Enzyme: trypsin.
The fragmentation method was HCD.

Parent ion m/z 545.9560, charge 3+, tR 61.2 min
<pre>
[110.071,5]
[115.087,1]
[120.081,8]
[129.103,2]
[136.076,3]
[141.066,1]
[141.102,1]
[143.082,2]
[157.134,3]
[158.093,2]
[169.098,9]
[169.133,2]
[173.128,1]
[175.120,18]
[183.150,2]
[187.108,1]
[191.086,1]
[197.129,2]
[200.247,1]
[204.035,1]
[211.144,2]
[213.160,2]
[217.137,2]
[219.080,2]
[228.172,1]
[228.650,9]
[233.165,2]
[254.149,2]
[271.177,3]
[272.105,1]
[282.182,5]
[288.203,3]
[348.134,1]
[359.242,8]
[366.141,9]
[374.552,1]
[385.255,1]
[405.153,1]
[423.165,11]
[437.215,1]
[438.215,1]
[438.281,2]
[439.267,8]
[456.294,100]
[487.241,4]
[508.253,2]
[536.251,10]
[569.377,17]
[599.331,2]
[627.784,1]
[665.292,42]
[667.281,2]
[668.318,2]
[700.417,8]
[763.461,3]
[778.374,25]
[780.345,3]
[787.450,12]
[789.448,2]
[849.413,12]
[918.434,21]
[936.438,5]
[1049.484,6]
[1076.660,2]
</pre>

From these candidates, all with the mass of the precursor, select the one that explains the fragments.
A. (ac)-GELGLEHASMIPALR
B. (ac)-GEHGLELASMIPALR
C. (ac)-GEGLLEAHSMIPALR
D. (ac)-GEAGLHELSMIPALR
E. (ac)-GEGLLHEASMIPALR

Answer: B

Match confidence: firm
Labelled peaks: immonium H 110.071, int. PA-CO 141.102, y1-NH3 158.093, int. PA 169.098, y1 175.120, int. IP-CO 183.150, int. SM-CO 191.086, int. IP 211.144, int. SM 219.080, y4 2+ 228.650, y2-NH3 271.177, int. IPA 282.182, y2 288.203, b3-H2O 348.134, y3 359.242, b3 366.141, b4-H2O 405.153, b4 423.165, int. EHGL 437.215, y4-H2O 438.281, y4-NH3 439.267, y4 456.294, a5 508.253, b5 536.251, y5 569.377, b6 665.292, y6 700.417, b7 778.374, y7 787.450, b8 849.413, b9-H2O 918.434, b9 936.438, b10-H2O 1049.484